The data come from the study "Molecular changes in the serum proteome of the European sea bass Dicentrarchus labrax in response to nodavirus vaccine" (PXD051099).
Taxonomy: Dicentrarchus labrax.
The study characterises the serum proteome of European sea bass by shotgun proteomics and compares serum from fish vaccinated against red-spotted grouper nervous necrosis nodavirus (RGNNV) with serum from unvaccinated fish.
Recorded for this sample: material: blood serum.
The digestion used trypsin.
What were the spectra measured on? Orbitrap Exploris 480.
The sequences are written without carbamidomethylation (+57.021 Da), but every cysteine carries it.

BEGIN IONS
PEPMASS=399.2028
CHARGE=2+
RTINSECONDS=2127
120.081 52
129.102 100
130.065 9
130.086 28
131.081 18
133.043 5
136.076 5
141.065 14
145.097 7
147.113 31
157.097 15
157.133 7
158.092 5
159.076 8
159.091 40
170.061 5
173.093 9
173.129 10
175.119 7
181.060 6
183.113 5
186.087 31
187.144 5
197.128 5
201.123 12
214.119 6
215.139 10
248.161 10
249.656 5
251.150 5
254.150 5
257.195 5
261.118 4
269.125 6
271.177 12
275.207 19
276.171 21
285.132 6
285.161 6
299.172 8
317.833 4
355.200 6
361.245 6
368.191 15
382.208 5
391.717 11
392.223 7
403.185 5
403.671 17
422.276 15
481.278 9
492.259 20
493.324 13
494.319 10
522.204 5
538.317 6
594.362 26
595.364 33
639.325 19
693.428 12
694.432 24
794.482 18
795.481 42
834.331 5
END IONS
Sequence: SAFSVMR
Certainty: very likely
Bond coverage: 3 of 6 | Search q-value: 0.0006 | Protein: Complement C1q A chain (LOC127371330, A0A8C4GNB7) | Location: 123-129 | Taxon: Dicentrarchus labrax | Precursor neutral mass: 796.391 Da
Identified fragments: {"Imm-F": 120.081, "a2": 131.081, "b2-18": 141.065, "y1-17": 158.092, "b2": 159.076, "y1": 175.119, "y4": 492.259, "y5": 639.325}